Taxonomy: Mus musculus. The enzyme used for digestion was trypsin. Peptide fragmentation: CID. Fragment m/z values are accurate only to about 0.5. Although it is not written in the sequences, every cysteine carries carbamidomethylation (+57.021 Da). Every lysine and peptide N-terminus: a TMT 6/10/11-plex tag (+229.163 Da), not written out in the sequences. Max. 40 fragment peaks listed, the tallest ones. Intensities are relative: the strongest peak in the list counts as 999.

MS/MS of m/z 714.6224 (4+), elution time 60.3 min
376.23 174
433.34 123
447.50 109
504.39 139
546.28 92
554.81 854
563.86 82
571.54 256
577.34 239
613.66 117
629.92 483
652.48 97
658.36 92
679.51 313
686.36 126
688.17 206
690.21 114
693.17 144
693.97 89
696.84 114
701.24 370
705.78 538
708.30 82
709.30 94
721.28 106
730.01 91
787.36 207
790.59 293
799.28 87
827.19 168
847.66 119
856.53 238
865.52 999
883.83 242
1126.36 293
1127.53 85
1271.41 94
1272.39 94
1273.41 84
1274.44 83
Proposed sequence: ESVTDYTTPSSSLPNTVATNNAK
Conf.: high
PTMs: only the fixed ones | Chemical formula: C116[13C]8H201N29[15N]2O45 | Intensity explained: 33% | Bonds covered: 7 of 22 | Protein: Protein PRRC2C (Prrc2c, Q3TLH4) | Protein's organism: Mus musculus | Measured neutral mass: 2854.460 Da | Residues the ladder does not order: E1-T8, P9-S11, P14-V17, A18-N21
Interpreted peaks:
376.23 174 y1
433.34 123 ?
447.50 109 y2
504.39 139 ?
546.28 92 ?
554.81 854 ?
563.86 82 ?
571.54 256 ?
577.34 239 ?
613.66 117 ?
629.92 483 y10(2+)
652.48 97 ?
658.36 92 y4-NH3
679.51 313 ?
686.36 126 y11(2+)
688.17 206 ?
690.21 114 ?
693.17 144 ?
693.97 89 ?
696.84 114 ?
701.24 370 ?
705.78 538 ?
708.30 82 ?
709.30 94 ?
721.28 106 ?
730.01 91 y12(2+)
787.36 207 ?
790.59 293 b13-H2O(2+)
799.28 87 ?
827.19 168 ?
847.66 119 y6
856.53 238 y15-H2O(2+)
865.52 999 y15(2+)
883.83 242 ?
1126.36 293 ?
1127.53 85 ?
1271.41 94 ?
1272.39 94 ?
1273.41 84 ?
1274.44 83 ?